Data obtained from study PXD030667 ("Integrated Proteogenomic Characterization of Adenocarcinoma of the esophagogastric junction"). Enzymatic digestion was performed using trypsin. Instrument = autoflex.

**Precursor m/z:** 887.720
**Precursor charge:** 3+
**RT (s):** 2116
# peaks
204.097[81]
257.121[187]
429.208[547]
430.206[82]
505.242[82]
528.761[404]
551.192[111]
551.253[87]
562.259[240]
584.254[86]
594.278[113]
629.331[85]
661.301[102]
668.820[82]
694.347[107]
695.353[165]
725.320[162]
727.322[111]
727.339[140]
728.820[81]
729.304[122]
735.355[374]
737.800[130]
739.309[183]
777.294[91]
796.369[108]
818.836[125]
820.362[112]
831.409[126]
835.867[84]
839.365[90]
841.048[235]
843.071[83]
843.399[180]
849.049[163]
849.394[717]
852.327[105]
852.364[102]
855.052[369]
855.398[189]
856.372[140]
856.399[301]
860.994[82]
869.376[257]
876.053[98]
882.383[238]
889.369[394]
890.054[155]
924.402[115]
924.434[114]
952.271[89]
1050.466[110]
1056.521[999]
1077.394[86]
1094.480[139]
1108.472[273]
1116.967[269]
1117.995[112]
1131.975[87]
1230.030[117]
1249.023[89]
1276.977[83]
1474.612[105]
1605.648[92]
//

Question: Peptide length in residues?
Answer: Residue count: 24.

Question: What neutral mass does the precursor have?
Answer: Evaluating 3 × (m/z − 1.00728) gives 2660.138 Da.

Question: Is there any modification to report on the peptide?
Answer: Yep: phosphorylation on S10.

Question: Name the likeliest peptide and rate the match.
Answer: QQAAYYAQTS[+79.9663]PQGMPQHPPAPQGQ (85%); else QQAAYYAQT[+79.9663]SPQGMPQHPPAPQGQ (10%)

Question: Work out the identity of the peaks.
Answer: 204.097 -> y2, 257.121 -> b2, 429.208 -> y4, 528.761 -> y10++, 562.259 -> b5, 594.278 -> y11++, 694.347 -> y7, 725.320 -> b6, 735.355 -> y14++, 796.369 -> b7, 818.836 -> y15++, 831.409 -> y8, 855.052 -> precursor-H3PO4+++, 869.376 -> y16++, 924.402 -> y17-H2O++, 924.434 -> b8, 1050.466 -> y19++, 1056.521 -> y10, 1094.480 -> b10-H3PO4, 1108.472 -> b20-NH3++, 1116.967 -> b20++, 1131.975 -> y20++, 1249.023 -> b23-H2O++, 1474.612 -> b13, 1605.648 -> b14

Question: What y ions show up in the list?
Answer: y2, y4, y7, y8, y10, y11, y14, y15, y16, y19 and y20.

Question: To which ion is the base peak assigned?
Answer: Ion: y10. m/z: 1056.521. Corresponds to the last 10 residues (PQHPPAPQGQ), charge 1+.